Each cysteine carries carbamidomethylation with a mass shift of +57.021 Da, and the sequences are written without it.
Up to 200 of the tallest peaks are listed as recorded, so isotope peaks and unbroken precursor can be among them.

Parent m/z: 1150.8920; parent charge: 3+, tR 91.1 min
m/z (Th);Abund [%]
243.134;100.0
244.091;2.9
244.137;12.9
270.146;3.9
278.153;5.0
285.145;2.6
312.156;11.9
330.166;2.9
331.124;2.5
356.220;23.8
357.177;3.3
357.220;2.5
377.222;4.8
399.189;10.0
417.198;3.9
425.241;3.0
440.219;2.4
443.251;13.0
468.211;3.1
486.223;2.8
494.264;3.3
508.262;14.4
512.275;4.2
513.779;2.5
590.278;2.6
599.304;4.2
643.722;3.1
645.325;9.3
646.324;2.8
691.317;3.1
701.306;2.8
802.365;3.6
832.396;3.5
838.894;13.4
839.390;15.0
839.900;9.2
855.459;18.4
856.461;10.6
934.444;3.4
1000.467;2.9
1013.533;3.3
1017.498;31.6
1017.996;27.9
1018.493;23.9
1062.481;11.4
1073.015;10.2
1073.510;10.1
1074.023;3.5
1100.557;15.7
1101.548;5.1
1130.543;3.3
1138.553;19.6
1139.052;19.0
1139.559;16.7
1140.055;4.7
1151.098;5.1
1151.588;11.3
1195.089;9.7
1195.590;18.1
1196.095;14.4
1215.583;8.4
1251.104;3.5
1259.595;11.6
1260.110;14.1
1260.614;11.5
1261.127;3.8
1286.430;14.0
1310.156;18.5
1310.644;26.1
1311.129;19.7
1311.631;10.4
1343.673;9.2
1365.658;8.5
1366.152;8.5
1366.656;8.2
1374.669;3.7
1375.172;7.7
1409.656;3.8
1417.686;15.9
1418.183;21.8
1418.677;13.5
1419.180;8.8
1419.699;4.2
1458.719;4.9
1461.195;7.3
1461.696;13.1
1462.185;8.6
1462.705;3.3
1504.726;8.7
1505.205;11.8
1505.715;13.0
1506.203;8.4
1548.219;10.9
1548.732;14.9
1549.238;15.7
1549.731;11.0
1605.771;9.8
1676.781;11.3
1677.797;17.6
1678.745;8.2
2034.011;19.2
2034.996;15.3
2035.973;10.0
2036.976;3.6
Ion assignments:
278.153	y2 +MK
377.222	y3 +V
508.262	y4 +M
645.325	y5 +H
855.459	y7 +PL
1013.533	y9 +GT
1100.557	y10 +S
1215.583	y11 +D
1343.673	y12 +K
1458.719	y13 +D
1676.781	y15 +SM
838.894	y15(2+)
2034.011	y18 +PFI
1017.498	y18(2+)
1138.553	y20(2+) +NQ
1195.089	y21(2+) +I
1259.595	y22(2+) +E
1310.156	y23(2+) +T
1461.195	y26(2+) +SSQ
1504.726	y27(2+) +S
1548.219	y28(2+) +S
243.134	b2 +IE
356.220	b3 +L
443.251	b4 +S
832.396	b8
1062.481	b10 +TE
1417.686	b13 +INQ
1073.015	y19-17(2+)
1251.104	y22-17(2+)
1365.658	y24-17(2+)
425.241	b4-18
512.275	b5-18
599.304	b6-18
312.156	int ELS-18
330.166	int ELS
357.177	int EIN
417.198	int ELSS
691.317	int PFISMD
244.137	b2 13C
357.220	b3 13C
646.324	y5 13C
839.390	y15(2+) 13C
856.461	y7 13C
1017.996	y18(2+) 13C
1018.493	y18(2+) 13C2
1073.510	y19-17(2+) 13C
1139.052	y20(2+) 13C
1139.559	y20(2+) 13C2
1140.055	y20(2+) 13C3
1195.590	y21(2+) 13C
1196.095	y21(2+) 13C2
1366.152	y24-17(2+) 13C
1366.656	y24-17(2+) 13C2
1461.696	y26(2+) 13C
1462.185	y26(2+) 13C2
1548.732	y28(2+) 13C
1549.238	y28(2+) 13C2
1549.731	y28(2+) 13C3
1677.797	y15 13C
Peptide: IELSSSSQTEINQPFISMDKDSGTPLHMVMK
Reliability: near certain, 99%
Alternatives: none close
Calculated monoisotopic mass: 3449.6517 Da
Mass error: +0.7 ppm
Intensity explained: 69%
Cleavages seen: 20 of 30
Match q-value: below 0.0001
Measured neutral mass: 3449.654 Da

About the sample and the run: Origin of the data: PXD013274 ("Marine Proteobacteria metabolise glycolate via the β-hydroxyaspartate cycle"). Origin (species): Paracoccus denitrificans PD1222. Experimental condition: strain: PD1222; material: cells; time: mid-exponential phase; extract: SDS lysate, tryptic peptides (SP3). Digestion protease: trypsin. For these measurements the instrument was Q Exactive.